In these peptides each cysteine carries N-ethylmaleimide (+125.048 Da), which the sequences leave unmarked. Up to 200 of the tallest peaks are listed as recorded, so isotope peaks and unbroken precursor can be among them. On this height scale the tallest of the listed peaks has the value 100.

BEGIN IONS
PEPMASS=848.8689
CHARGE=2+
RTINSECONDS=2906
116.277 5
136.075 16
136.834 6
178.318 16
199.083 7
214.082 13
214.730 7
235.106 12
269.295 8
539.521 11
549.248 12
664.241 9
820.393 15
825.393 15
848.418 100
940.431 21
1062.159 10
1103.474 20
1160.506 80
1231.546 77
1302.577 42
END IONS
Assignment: GSSYAAGYDLYSAEDK
Probability correct: 90%
Not ruled out: none in contention
Theoretical neutral mass: 1695.7264 Da
Precursor error: -1.9 ppm
Intensity explained: 61%
Observed mass: 1695.723 Da
Order not shown by the fragments: G1-Y4, L10-Y11, S12-K16
Peak assignments:
136.075 imm Y
214.082 b3-H2O
235.106 YA internal
549.248 y5
825.393 y7
940.431 y8
1103.474 y9
1160.506 y10
1231.546 y11
1302.577 y12

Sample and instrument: The study covers Yarrowia lipolytica and Rhodotorula toruloides. Experimental condition: strain: IFO0880; material: cells; method: label-free data-dependent acquisition, Orbitrap Fusion Lumos. Protein cleavage by trypsin. Fragmentation method: HCD.